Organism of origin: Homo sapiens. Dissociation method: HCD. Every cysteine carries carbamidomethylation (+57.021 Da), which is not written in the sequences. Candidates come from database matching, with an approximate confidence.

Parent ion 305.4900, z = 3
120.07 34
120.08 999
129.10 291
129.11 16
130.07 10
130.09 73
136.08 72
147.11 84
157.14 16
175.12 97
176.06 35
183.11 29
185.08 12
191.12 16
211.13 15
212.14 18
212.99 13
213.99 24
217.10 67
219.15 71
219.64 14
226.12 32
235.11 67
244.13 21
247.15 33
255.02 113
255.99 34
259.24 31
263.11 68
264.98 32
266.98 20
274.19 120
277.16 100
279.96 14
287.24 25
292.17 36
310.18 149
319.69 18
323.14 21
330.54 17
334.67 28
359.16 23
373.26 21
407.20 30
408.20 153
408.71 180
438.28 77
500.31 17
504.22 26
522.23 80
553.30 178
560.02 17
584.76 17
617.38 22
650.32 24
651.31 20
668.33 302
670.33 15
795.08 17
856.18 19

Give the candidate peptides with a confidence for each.
* VFDDKYK (confidence 90%)

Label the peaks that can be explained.
F immonium 120.08
y1-H2O 129.10
y1-NH3 130.09
Y immonium 136.08
y1 147.11
y3-NH3++ 211.13
a2 219.15
y3++ 219.64
internal-FD-CO 235.11
internal-DK 244.13
b2 247.15
internal-FD 263.11
y4++ 277.16
y2-H2O 292.17
y2 310.18
y5++ 334.67
internal-DDK 359.16
internal-DKY 407.20
y6++ 408.20
y3 438.28
internal-DDKY 522.23
y4 553.30
y5-H2O 650.32
y5-NH3 651.31
y5 668.33

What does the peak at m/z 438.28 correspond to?
Peak at m/z 438.28, assigned y3: the last 3 residues (KYK), charge 1+.

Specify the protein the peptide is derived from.
Eukaryotic translation initiation factor 2 subunit 1 (EIF2S1, P05198), residues 137 to 143.